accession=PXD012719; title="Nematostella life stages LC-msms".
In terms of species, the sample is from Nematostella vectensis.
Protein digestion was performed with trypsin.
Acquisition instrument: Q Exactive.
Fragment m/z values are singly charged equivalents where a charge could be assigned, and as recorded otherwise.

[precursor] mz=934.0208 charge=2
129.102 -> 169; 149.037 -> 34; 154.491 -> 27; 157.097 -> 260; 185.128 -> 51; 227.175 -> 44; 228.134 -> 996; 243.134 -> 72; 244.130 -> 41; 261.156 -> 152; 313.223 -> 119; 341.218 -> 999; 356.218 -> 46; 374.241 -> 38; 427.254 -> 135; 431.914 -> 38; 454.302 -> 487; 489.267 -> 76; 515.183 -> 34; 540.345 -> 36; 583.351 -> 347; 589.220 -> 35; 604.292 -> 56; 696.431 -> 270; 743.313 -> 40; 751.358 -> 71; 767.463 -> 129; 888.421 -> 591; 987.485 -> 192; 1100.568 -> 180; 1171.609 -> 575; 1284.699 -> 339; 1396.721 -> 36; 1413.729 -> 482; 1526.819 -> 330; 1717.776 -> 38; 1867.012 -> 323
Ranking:
* (carb)-LALLEIALVHFDDLNK 0.90
Molecular formula: C86H139N21O25 | Calculated mass: 1866.0251 Da | Mass error: +1.0 ppm | Bonds covered: 14 of 15 | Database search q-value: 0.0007 | Protein: Uncharacterized protein (NEMVEDRAFT_v1g245614, A7SJ78) | Location: 115-130 | Species: Nematostella vectensis | Neutral mass: 1866.027 Da
Interpreted peaks: 341.22 = b3; 228.13 = b2; 888.42 = y7; 1171.61 = y10; 454.30 = b4; 1413.73 = y12; 583.35 = b5; 1284.70 = y11; 1526.82 = y13; 696.43 = b6; 157.10 = b1; 987.49 = y8; 1100.57 = y9; 129.10 = a1; 261.16 = y2; 427.25 = int ALLE; 767.46 = b7; 313.22 = a3; 489.27 = y4; 243.13 = int LE; 751.36 = y6; 604.29 = y5; 185.13 = int AL; 356.22 = int LLE; 227.18 = int LL; 244.13 = y2-NH3; 374.24 = y3; 1396.72 = y12-NH3